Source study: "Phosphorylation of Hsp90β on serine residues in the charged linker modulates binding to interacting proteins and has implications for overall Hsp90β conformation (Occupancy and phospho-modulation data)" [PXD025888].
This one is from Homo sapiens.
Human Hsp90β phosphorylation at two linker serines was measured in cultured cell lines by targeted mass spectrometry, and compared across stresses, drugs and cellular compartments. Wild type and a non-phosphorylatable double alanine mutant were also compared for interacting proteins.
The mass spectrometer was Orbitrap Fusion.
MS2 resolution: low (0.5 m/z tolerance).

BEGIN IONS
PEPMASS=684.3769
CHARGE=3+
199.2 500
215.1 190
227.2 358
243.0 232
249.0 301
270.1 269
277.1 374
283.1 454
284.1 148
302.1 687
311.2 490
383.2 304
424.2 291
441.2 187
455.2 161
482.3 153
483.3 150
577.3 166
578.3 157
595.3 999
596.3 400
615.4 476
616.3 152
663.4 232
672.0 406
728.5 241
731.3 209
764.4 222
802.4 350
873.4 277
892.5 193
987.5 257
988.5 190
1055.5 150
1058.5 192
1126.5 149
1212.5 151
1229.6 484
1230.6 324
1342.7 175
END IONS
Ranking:
1. ATFYLLIGNANAAK[Label:13C(6)15N(2)]PDLDK[Label:13C(6)15N(2)] | 99%
Elemental formula: C81[13C]12H147N19[15N]4O28; Theoretical neutral mass: 2050.1070 Da; Cleavages seen: 11 of 18; Order not shown by the fragments: A1-L5, G8-N9, P15-D16, D18-K19
Fragment annotation:
- 270.1: y2
- 302.1: b3-H2O
- 383.2: y3
- 455.2: a4
- 577.3: y5-H2O
- 595.3: y5
- 615.4: y12²⁺
- 672.0: y13²⁺
- 728.5: y14²⁺
- 731.3: y6
- 802.4: y7
- 873.4: y8
- 987.5: y9
- 988.5: y9 iso1
- 1058.5: y10
- 1229.6: y12
- 1230.6: y12 iso1
- 1342.7: y13